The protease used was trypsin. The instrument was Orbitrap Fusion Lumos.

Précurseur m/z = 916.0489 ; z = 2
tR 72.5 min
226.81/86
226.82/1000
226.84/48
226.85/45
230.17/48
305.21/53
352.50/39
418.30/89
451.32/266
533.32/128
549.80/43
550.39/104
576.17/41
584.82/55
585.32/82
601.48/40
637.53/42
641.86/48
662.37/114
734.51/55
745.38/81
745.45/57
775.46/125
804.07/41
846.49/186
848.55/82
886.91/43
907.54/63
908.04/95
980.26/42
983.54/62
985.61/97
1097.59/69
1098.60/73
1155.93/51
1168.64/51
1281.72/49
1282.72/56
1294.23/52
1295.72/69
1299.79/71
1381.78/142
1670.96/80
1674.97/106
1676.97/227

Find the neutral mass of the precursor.
A neutral mass of 1830.083 Da follows from (m/z − 1.00728) × 2.

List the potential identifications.
[TMTpro]-LDELAHNALVK[TMTpro]
Reliability: confident

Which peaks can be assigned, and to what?
305.21 cleaved tag
418.30 b1
451.32 y1
533.32 b2
550.39 y2
584.82 b8++
662.37 b3
734.51 y4
775.46 b4
846.49 b5
848.55 y5
907.54 precursor-NH3++
908.04 precursor-NH3++ isotope
983.54 b6
985.61 y6
1097.59 b7
1098.60 b7 isotope
1168.64 b8
1281.72 b9
1282.72 b9 isotope

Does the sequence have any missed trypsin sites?
Missed sites: 0.